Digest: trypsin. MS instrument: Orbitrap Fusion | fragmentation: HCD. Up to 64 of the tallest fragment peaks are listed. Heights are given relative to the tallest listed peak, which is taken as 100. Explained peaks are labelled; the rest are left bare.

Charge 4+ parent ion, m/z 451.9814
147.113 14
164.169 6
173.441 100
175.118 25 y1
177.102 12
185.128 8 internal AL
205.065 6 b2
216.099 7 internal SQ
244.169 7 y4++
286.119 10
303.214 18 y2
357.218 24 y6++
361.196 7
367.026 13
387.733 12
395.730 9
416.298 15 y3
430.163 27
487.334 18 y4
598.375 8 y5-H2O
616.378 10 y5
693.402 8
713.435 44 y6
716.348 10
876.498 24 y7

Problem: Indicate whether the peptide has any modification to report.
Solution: Yes, this peptide has oxidation on M1.

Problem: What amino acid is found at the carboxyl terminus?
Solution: R (arginine).

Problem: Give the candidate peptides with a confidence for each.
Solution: M[+15.9949]GAFSQYKYPEALKR (confidence 0.99)